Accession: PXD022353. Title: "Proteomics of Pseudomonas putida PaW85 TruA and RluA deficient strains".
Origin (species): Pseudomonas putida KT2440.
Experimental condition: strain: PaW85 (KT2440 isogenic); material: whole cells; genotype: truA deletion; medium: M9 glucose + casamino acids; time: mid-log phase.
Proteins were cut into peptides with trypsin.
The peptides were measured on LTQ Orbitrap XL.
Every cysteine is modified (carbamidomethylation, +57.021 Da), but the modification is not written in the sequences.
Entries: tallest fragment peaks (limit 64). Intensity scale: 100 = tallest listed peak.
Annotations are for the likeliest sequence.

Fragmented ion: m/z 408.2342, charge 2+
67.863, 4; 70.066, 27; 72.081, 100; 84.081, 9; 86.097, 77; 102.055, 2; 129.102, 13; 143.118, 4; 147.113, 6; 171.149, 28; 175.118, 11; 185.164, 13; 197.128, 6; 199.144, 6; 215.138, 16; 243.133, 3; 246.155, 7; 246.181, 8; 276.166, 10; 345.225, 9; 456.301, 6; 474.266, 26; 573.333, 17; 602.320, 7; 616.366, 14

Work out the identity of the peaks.
175.118 y1 +R, 246.155 y2 +A, 345.225 y3 +V, 474.266 y4 +E, 573.333 y5 +V, 243.133 b2 +EL, 102.055 a1, 215.138 a2, 72.081 Imm-V, 86.097 Imm-L/I

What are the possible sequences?
ELVEVAR [99%]

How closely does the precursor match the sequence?
The calculated value is m/z 408.2347, and the resulting error is -1.2 ppm.

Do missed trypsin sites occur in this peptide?
No.